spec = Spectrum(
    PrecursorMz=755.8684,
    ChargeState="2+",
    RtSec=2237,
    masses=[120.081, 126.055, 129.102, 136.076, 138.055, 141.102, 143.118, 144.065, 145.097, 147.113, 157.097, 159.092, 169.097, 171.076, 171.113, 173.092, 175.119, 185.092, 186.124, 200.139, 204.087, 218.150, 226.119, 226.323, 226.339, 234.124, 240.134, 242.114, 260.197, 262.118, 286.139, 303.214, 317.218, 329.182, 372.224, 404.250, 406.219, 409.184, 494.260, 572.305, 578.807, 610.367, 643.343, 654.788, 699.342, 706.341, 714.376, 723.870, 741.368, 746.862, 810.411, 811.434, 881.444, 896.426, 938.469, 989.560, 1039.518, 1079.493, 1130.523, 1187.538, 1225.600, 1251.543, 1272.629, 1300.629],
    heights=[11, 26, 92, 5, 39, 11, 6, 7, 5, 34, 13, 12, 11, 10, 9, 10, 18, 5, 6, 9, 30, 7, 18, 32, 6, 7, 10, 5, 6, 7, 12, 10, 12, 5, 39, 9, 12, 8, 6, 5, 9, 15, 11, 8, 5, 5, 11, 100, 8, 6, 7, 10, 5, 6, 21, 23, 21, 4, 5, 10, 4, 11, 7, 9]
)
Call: GVEAARDNM[+15.9949]FSGLK - 99%
Modifications: oxidation on M9 | Calculated mass: 1509.7246 Da | Backbone bonds with an ion: 7 of 13 | Protein match: Glucose-6-phosphate isomerase (Gpi, Q6P6V0) | Organism: Rattus norvegicus | Measured neutral mass: 1509.722 Da | Order not shown by the fragments: G1-V2, A4-D7, N8-F10
What each peak is: 723.870 prec-CH4SO++; 129.102 a2; 147.113 y1; 157.097 b2; 286.139 b3; 317.218 y3; 120.081 F immonium; 1251.543 b12; 1187.538 b12-CH4SO; 1300.629 b13-CH4SO; 404.250 y4; 746.862 prec-H2O++; 896.426 b9-CH4SO; 260.197 y2; 699.342 b7; 1130.523 b11-CH4SO; 1225.600 y11

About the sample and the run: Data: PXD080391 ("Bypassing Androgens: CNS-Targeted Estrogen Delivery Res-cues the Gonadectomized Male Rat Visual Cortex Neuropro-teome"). Sample: Rattus norvegicus. Visual cortex homogenized in 8 M urea, reduced, alkylated, trypsin digested, C18 cleanup; nanoLC on PepMap Neo C18 with Orbitrap Exploris 480, positive mode, DDA (90 min gradient) and DIA (60 min, variable 8 m/z windows). Sample details: strain: Brown Norway; material: visual cortex; treatment: orchiectomy. Enzyme used for proteolysis: trypsin. What were the spectra measured on? Orbitrap Exploris 480.